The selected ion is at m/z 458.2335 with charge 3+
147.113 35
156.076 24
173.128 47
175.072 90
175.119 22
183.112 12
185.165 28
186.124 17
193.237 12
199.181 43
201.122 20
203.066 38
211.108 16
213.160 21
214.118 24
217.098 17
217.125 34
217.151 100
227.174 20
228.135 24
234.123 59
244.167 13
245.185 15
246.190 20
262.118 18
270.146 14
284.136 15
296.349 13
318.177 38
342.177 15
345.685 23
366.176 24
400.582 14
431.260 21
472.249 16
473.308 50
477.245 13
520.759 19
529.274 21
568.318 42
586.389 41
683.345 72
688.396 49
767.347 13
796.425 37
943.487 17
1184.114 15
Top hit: DSINFLDHINGK
Chance of being right: 99%
Modifications: none
Formula: C60H93N17O20
Calculated mass: 1371.6783 Da
Precursor mass error: +0.3 ppm
Intensity explained: 37%
From protein: Zinc finger matrin-type protein 2 (ZMAT2, Q96NC0)
Location: 91-102
Protein's organism: Homo sapiens
Order not fixed by the main ion series: D1-S2, N10-G11
Explained peaks:
  147.113 y1
  318.177 y3
  431.260 y4
  568.318 y5
  683.345 y6
  342.177 y6^2
  796.425 y7
  943.487 y8
  472.249 y8^2
  529.274 y9^2
  203.066 b2
  186.124 y2-H2O
  520.759 y9-NH3^2
  175.072 a2
  366.176 internal LDH

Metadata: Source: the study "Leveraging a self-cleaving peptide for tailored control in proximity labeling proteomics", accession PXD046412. Origin (species): Homo sapiens. Conditions of this sample: material: cells; extract: streptavidin pull-down of biotinylated proteins. The protein sample was treated with trypsin for digestion. The mass spectrometer was Q Exactive HF. Processing: isotope clusters collapsed and converted to charge 1; other peaks left as measured.